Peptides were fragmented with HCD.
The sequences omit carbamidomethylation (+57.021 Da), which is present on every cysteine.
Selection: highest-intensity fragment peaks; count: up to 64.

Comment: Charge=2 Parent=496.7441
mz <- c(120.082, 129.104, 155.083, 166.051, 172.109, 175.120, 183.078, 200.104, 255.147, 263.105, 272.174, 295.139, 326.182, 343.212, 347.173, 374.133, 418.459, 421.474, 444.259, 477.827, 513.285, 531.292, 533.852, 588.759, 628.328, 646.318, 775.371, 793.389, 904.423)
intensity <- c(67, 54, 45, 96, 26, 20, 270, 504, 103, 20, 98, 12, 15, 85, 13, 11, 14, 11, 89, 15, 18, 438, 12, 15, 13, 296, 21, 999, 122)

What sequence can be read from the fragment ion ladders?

The precursor at m/z 496.7441, charge 2+, has a neutral mass of 991.474 Da.

In the y series, reading runs from the C-terminus and begins at water plus a proton (19.018):
y1 175.120: +156.102 = R
y2 272.174: +97.054 = P
y3 343.212: +71.038 = A
y4 444.259: +101.047 = T
y5 531.292: +87.033 = S
y6 646.318: +115.026 = D
y7 793.389: +147.071 = F
Subtract the last y ion from the whole peptide (MH+): 199.09 = perhaps A + Q (order unknown)

The b-ion series, read from the N-terminus, with a start of 1.007 (one proton):
b2 200.104: +199.097 = perhaps A + Q (order unknown)
b3 347.173: +147.069 = F

Together the steps give (199.097 Da)FDSTAPR, with each open stretch written as its mass.

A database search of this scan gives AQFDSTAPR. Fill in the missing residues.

The gap of 199.097 is AQ, calculated 199.096.
The peptide's calculated mass is 991.472 Da.

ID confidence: firm
Assigned peaks: 175.120 (y1); 272.174 (y2); 343.212 (y3); 444.259 (y4); 531.292 (y5); 646.318 (y6); 793.389 (y7); 200.104 (b2); 347.173 (b3); 255.147 (y2-NH3); 326.182 (y3-NH3); 513.285 (y5-H2O); 775.371 (y7-H2O); 904.423 (y8-NH3); 183.078 (b2-NH3); 172.109 (a2); 263.105 (int FD); 120.082 (Imm-F)